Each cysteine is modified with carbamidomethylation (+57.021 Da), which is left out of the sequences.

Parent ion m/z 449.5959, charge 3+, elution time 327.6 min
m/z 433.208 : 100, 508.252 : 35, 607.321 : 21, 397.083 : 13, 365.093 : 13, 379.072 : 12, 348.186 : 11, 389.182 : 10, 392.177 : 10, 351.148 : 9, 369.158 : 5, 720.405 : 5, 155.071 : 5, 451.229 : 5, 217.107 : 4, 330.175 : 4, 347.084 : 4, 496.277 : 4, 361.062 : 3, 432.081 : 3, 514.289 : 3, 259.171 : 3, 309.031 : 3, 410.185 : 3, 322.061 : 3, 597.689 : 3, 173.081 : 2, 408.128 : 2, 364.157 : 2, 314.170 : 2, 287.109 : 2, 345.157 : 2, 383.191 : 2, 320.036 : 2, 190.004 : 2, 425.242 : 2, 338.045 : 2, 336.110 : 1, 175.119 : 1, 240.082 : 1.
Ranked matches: {"ISLLEALVGFER": "90%"}
Modified residues: none | Molecular formula: C62H103N15O18 | Theoretical neutral mass: 1345.7606 Da | Precursor error: +3.9 ppm | Intensity explained: 53% | Cleavages seen: 5 of 11 | Protein: DnaJ protein, putative (BN1205_076080, B6KB69) | Protein's organism: Toxoplasma gondii | Precursor neutral mass: 1345.766 Da | Residues the ladder does not order: I1-A6, F10-E11
Assigned peaks: y1 +R at 175.12; y3 +FE at 451.23; y4 +G at 508.25; y5 +V at 607.32; y6 +L at 720.41; LEA internal at 314.17; VGFE internal at 433.21

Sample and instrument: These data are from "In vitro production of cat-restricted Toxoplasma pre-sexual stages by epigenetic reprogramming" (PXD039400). The study's record names Homo sapiens and Toxoplasma gondii RH. Sample details: strain: RH AP2XII-1 mAID / AP2XI-2 mAID; material: infected human foreskin fibroblast cells; genotype: AP2XII-1 and AP2XI-2 conditional double knockdown (auxin-inducible degron); treatment: indole-3-acetic acid (AP2 depletion); time: 48 h; medium: DMEM with 10% fetal bovine serum. Protease used: trypsin. Run on Q Exactive HF.